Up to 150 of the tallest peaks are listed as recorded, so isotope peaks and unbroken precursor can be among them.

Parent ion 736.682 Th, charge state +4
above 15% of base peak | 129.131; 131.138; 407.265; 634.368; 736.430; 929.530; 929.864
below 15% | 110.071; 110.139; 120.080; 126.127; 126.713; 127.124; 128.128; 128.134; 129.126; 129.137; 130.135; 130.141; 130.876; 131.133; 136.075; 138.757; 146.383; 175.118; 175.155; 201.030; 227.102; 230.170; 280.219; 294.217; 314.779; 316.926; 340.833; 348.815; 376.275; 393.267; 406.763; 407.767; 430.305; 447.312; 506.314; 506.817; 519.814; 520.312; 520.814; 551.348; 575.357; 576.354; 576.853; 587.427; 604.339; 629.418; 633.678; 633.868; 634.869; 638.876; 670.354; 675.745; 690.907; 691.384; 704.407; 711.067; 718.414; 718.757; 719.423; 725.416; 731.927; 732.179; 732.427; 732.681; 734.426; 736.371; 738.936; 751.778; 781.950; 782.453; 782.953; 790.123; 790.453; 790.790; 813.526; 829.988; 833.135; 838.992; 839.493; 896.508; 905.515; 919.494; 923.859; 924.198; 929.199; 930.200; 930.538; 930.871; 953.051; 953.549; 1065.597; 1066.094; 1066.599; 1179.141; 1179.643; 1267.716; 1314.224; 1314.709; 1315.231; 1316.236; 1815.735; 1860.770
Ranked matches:
1) [+229.1629]-K[+229.1629]PEPELDLSSIK[+229.1629]EVDEAK[+229.1629] (0.99)
Modifications: a TMT 6/10/11-plex tag on the N-terminus, a TMT 6/10/11-plex tag on K1, a TMT 6/10/11-plex tag on K12 and a TMT 6/10/11-plex tag on K18
Molecular formula: C120[13C]16H227N25[15N]4O41
Theoretical neutral mass: 2942.6987 Da
Bond coverage: 14 of 17
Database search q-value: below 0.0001
Precursor neutral mass: 2942.699 Da
Order not shown by the fragments: P2-E3, P4-E5, S10-I11
Annotation: tag reporter 126.127, tag reporter 127.124, tag reporter 128.128, tag reporter 128.134, tag reporter 129.126, tag reporter 129.131, tag reporter 129.137, tag reporter 130.135, tag reporter 130.141, tag reporter 131.133, tag reporter 131.138, int PE 227.102, whole tag 230.170, b1++ 294.217, y1 376.275, b3++ 407.265, b3++ iso1 407.767, y2 447.312, b5++ 520.312, b5++ iso1 520.814, y3 576.354, b1 587.427, b7++ 634.368, b7++ iso1 634.869, y7++ 638.876, b12+++ 675.745, b8++ 690.907, y4 691.384, y15+++ 711.067, b13+++ 718.757, b9-H2O++ 725.416, parent-H2O++++ 732.179, parent-H2O++++ iso1 732.427, parent-H2O++++ iso2 732.681, b9++ 734.426, y9++ 738.936, b14+++ 751.778, y10++ 782.453, y10++ iso1 782.953, b15+++ 790.123, b15+++ iso1 790.453, b15+++ iso2 790.790, b3 813.526, y11-H2O++ 829.988, b16+++ 833.135, y11++ 838.992, y11++ iso1 839.493, y12++ 896.508, y6 919.494, y13++ 953.051, y13++ iso1 953.549, y15++ 1066.094, y15++ iso1 1066.599, y17++ 1179.141, y17++ iso1 1179.643, b7 1267.716

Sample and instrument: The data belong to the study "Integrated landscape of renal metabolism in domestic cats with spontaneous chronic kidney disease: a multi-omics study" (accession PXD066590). Sample organism: Felis catus. Protein cleavage by trypsin. The experiment used Orbitrap Fusion Lumos as its mass spectrometer.